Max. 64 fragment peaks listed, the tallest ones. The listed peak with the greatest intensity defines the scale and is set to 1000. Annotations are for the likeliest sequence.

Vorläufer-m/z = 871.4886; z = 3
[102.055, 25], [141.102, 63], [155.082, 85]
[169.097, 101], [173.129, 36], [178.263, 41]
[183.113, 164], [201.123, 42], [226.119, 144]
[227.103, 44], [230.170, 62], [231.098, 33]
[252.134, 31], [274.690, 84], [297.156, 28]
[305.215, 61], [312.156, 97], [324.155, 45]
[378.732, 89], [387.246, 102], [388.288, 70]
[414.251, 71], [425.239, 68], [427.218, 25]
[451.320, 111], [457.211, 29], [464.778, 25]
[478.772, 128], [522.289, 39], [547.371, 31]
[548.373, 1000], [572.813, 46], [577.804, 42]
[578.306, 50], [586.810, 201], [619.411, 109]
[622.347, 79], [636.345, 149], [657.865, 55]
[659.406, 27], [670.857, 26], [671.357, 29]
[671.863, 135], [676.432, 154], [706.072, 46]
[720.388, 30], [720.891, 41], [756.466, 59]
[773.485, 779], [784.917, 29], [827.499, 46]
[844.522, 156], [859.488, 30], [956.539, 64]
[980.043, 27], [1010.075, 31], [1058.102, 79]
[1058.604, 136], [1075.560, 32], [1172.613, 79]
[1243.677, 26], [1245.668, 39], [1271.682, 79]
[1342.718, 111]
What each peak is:
451.320: y1
548.373: y2
274.690: y2(2+)
619.411: y3
676.432: y4
773.485: y5
387.246: y5(2+)
844.522: y6
1058.102: y15(2+)
201.123: b2
427.218: b4
659.406: y4-NH3
378.732: y5-NH3(2+)
827.499: y6-NH3
414.251: y6-NH3(2+)
1271.682: y10-NH3
636.345: y10-NH3(2+)
1342.718: y11-NH3
671.863: y11-NH3(2+)
183.113: b2-H2O
312.156: b3-H2O
173.129: a2
141.102: int PA-CO
155.082: int PG
169.097: int PA
226.119: int APG
227.103: int EP
231.098: int TE
297.156: int APGA
324.155: int PPE
859.488: int PEK(tmtpro)AE
956.539: int PPEK(tmtpro)AE
102.055: imm. E
305.215: tag ion
1058.604: y15(2+) isotope
Match: VTEPAPPEK(tmtpro)AESEVAPGAPK(tmtpro)
Confidence in the match: 90%
Close rivals: none
Theoretical neutral mass: 2611.4354 Da
Share of listed intensity explained: 75%
From protein: Myosin-binding protein C, cardiac-type (Mybpc3, Q3UIK0)
Position in protein: 102-121
Organism: Mus musculus
Order not fixed by the main ion series: V1-T2, E3-P4, P6-V14

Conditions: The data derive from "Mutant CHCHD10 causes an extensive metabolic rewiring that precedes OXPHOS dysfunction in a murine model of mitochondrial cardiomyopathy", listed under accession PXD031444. Sample: Mus musculus. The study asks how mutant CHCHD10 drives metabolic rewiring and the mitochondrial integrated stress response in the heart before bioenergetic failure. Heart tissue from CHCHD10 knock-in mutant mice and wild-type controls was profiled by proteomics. Heart tissue was minced, homogenized and lysed in 9 M urea, 50 mM Tris pH 8 with phosphatase and protease inhibitors. LC-MS/MS was run on an Orbitrap Fusion Lumos. Recorded for this sample: material: heart. Peptides were generated by digestion with trypsin. The spectra come from Orbitrap Fusion Lumos, and fragmentation was by HCD.